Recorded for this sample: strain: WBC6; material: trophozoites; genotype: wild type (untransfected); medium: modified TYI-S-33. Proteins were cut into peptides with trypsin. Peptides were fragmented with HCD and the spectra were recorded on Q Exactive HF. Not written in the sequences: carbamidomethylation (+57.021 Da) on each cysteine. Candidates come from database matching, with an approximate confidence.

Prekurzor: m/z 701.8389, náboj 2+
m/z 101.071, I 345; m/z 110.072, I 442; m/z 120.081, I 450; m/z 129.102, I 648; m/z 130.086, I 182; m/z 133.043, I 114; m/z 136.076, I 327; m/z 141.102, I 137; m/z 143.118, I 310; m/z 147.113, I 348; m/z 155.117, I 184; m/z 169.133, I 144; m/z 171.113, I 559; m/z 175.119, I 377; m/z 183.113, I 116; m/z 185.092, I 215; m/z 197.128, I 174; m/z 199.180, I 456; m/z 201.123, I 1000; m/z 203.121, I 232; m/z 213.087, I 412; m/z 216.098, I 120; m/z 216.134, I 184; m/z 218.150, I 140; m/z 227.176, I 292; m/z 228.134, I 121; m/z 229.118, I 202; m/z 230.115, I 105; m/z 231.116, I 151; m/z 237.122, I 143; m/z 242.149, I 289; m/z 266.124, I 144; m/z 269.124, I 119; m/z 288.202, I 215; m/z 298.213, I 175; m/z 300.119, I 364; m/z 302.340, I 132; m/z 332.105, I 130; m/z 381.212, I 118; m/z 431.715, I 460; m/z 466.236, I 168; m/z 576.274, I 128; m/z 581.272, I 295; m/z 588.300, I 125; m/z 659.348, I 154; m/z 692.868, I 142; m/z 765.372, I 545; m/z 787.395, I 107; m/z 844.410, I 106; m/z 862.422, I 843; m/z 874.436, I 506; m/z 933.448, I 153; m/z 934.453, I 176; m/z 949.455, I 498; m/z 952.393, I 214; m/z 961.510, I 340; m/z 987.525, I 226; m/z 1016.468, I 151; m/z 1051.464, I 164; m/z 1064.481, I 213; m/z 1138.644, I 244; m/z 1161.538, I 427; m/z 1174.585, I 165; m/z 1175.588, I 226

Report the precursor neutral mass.
It comes to 1401.663 Da, via (m/z − 1.00728) × 2.

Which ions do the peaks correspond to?
mz,ion
136.076,immonium Y
143.118,a2
171.113,b2
175.119,y1
242.149,b3
300.119,internal PDS
431.715,y8^2
466.236,y4
581.272,y11^2
765.372,y7
862.422,y8
949.455,y9
1064.481,y10
1161.538,y11

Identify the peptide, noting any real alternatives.
#1 GLAPDSPPAMGYAR [90%]

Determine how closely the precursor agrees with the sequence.
The calculated m/z is 701.8428, so the error is -5.6 ppm.